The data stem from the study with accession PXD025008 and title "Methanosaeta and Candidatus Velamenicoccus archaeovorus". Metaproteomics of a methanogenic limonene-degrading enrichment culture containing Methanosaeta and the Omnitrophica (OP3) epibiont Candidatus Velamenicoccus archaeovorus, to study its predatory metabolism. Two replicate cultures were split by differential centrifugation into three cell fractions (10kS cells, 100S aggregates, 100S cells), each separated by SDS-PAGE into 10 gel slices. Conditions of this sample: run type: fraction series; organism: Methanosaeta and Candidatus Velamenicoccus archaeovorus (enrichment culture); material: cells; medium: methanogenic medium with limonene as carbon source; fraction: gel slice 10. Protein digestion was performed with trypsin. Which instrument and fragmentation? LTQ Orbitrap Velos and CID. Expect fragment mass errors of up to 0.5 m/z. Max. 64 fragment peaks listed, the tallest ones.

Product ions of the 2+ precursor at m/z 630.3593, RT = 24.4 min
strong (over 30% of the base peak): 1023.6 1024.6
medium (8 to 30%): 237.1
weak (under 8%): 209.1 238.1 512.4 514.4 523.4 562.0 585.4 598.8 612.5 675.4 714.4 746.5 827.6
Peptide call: HVPVIEAPAQAK - secure, 99%
Molecular formula: C57H94N16O16
Calculated monoisotopic mass: 1258.7034 Da
Precursor mass error: +0.5 ppm
Backbone bonds with an ion: 4 of 11
Observed mass: 1258.704 Da
Residues whose order the peaks leave open: P3-E6, P8-K12
Labelled peaks:
- 514.4: y5
- 1023.6: y10
- 512.4: y10²⁺
- 562.0: y11²⁺ +V
- 237.1: b2 +HV
- 675.4: b6
- 746.5: b7 +A
- 209.1: a2
- 1024.6: y10 M+1